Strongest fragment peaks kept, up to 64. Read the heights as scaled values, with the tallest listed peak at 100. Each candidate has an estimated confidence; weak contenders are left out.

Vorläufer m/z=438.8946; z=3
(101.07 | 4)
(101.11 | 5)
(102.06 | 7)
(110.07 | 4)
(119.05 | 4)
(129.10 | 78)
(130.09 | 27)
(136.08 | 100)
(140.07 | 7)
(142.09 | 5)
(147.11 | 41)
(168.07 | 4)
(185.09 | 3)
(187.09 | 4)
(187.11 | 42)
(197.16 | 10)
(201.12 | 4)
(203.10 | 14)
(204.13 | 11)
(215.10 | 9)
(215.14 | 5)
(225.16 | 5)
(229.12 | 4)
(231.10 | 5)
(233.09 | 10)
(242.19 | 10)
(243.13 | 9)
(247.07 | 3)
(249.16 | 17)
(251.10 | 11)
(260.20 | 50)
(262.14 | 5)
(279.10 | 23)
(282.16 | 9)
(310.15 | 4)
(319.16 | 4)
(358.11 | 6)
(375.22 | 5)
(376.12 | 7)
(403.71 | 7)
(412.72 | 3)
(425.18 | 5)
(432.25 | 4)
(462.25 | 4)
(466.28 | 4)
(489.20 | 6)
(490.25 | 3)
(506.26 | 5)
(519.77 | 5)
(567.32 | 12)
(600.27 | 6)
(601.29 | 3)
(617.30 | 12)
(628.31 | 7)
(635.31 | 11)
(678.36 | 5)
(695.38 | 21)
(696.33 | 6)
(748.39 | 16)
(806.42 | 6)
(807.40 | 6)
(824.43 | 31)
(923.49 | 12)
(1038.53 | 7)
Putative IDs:
1) IYDVEQTRYK (99%)
Mods: none | Mass error: +0.3 ppm | Cleavages seen: 8 of 9 | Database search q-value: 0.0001 | Protein: Ras GTPase-activating-like protein IQGAP2 (Iqgap2, Q3UQ44) | Position in protein: 92-101 | Organism: Mus musculus | Measured neutral mass: 1313.662 Da | Stretches of unproven order: R8-Y9
Peak annotations: 147.11 is y1 +K | 466.28 is y3 +RY | 567.32 is y4 +T | 695.38 is y5 +Q | 824.43 is y6 +E | 412.72 is y6++ | 923.49 is y7 +V | 462.25 is y7++ | 1038.53 is y8 +D | 519.77 is y8++ | 601.29 is y9++ +Y | 129.10 is y1-H2O | 130.09 is y1-NH3 | 678.36 is y5-NH3 | 806.42 is y6-H2O | 807.40 is y6-NH3 | 403.71 is y6-H2O++ | 249.16 is a2 | 101.07 is imm. Q | 101.11 is imm. K | 102.06 is imm. E | 136.08 is imm. Y
Likely also present: KLEMDLK/2 at m/z 438.75, with 242.19 is b2 | 260.20 is y2 | 375.22 is y3 | 506.26 is y4 | 617.30 is b5 | 635.31 is y5 | 748.39 is y6

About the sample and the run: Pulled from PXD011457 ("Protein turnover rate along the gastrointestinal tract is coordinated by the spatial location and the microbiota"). The biological source of the sample is Mus musculus. Sample details: fraction: SAX fraction pH 3. The digesting enzyme was trypsin. MS2 fragmentation method: HCD.